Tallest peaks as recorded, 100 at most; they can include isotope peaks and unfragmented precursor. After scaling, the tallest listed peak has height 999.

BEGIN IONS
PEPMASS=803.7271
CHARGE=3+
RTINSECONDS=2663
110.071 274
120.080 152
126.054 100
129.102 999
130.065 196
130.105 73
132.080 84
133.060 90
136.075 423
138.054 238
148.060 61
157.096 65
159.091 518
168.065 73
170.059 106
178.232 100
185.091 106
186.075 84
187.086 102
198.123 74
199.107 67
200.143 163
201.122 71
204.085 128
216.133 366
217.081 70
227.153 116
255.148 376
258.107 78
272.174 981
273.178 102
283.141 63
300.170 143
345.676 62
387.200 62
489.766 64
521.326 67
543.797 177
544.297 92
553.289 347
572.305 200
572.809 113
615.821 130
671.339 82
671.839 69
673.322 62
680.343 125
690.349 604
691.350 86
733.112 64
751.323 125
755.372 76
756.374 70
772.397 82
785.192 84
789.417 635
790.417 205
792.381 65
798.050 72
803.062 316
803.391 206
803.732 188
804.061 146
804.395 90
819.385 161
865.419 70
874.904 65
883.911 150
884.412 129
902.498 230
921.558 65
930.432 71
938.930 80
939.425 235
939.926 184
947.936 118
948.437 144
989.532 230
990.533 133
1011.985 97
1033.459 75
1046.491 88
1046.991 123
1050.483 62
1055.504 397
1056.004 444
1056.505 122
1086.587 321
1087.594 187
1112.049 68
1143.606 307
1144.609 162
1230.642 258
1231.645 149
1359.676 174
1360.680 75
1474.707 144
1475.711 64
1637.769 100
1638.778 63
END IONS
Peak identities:
553.289,y4
690.349,y5
345.676,y5(2+)
789.417,y6
902.498,y7
989.532,y8
1086.587,y9
543.797,y9(2+)
1143.606,y10
572.305,y10(2+)
1230.642,y11
615.821,y11(2+)
1359.676,y12
680.343,y12(2+)
1474.707,y13
1637.769,y14
819.385,y14(2+)
883.911,y15(2+)
947.936,y16(2+)
1011.985,y17(2+)
1055.504,y18(2+)
1112.049,y19(2+)
300.170,b2
387.200,b3
772.397,b6
1050.483,b8
673.322,y5-NH3
671.339,y12-H2O(2+)
874.904,y15-H2O(2+)
938.930,y16-H2O(2+)
939.425,y16-NH3(2+)
1046.491,y18-H2O(2+)
755.372,b6-NH3
1033.459,b8-NH3
272.174,a2
798.050,precursor-NH3(3+)
157.096,PS-CO internal
185.091,PS internal
198.123,SK-H2O internal
201.122,IS internal
216.133,SK internal
217.081,ES internal
258.107,QE internal
521.326,VHRK internal
110.071,imm(H)
120.080,imm(F)
136.075,imm(Y)
159.091,imm(W)
273.178,a2 iso1
544.297,y9(2+) iso1
572.809,y10(2+) iso1
671.839,y12-H2O(2+) iso1
691.350,y5 iso1
756.374,b6-NH3 iso1
790.417,y6 iso1
884.412,y15(2+) iso1
939.926,y16-NH3(2+) iso1
948.437,y16(2+) iso1
990.533,y8 iso1
1046.991,y18-H2O(2+) iso1
1056.004,y18(2+) iso1
1056.505,y18(2+) iso2
1087.594,y9 iso1
1144.609,y10 iso1
1231.645,y11 iso1
1360.680,y12 iso1
1475.711,y13 iso1
1638.778,y14 iso1
Matches:
  WISKQEYDESGPSIVHRKCF - high
Formula: C108H161N29O32S | Mass error: +0.5 ppm | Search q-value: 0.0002 | Neutral mass: 2408.159 Da | Order not shown by the fragments: R17-F20

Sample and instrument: This one is from Homo sapiens. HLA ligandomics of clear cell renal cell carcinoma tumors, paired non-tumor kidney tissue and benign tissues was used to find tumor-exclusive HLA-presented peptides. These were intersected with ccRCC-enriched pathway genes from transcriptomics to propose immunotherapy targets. The spectra come from peptides that were not subjected to protease digestion. Fragmentation by HCD; spectra measured on LTQ Orbitrap.